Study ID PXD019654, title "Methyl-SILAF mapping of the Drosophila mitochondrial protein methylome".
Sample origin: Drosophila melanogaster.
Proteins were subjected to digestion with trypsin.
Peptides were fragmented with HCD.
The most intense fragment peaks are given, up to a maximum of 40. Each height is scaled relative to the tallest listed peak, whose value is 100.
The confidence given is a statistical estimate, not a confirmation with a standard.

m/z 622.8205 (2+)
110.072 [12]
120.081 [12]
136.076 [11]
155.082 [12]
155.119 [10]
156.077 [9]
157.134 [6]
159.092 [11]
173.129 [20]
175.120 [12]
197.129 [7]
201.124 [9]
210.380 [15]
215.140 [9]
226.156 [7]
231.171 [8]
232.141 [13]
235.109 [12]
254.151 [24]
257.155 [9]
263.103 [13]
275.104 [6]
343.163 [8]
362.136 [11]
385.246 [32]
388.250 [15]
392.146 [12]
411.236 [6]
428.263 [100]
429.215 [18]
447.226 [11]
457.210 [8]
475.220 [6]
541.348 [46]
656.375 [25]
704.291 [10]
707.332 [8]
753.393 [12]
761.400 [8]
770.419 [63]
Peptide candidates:
#1 [-17.0265]-QYSINDLPVGR 99%
Mods: cyclisation to pyroglutamate on the N-terminus; Bond coverage: 8 of 10; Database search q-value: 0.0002
Peak assignments: Y immonium 136.076, int. SI-CO 173.129, y1 175.120, int. PV 197.129, int. SI 201.124, y2 232.141, int. PVG 254.151, b2 275.104, int. IND 343.163, b3 362.136, y4-NH3 411.236, y4 428.263, a4 447.226, b4-H2O 457.210, b4 475.220, y5 541.348, y6 656.375, b6 704.291, y7-NH3 753.393, y7 770.419